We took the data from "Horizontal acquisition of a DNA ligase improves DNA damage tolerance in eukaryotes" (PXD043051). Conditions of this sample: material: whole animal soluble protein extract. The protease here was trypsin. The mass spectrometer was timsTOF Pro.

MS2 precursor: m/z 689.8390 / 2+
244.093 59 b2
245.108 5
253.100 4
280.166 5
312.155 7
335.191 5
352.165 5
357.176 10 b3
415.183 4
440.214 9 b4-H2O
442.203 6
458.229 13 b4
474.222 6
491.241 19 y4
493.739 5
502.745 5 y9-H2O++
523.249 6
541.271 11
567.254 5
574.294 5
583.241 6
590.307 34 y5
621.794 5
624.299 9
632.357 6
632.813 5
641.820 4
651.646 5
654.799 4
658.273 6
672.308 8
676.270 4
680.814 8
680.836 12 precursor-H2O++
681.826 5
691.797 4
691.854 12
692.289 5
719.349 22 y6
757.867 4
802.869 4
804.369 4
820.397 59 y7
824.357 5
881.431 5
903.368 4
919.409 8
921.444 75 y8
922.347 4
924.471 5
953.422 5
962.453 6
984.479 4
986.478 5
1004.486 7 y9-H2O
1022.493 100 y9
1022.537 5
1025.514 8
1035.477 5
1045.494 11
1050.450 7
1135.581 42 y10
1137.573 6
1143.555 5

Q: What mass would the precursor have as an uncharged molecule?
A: Subtract 1.00728 from the m/z and multiply the result by 2: 1377.663 Da.

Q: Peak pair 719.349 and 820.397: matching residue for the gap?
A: Here the gap is 101.048, a match for threonine (T) with its residue mass of 101.048.

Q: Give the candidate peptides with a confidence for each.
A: {"DQITTTEVNMAR": "99%"}

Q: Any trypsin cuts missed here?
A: No, none.

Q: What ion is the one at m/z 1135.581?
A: What appears at m/z 1135.581 is y10, namely the last 10 residues (ITTTEVNMAR), charge 1+.

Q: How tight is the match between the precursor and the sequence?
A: The calculated m/z equals 689.8352; accordingly, the error equals +5.5 ppm.

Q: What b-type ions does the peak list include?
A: b2, b3 and b4.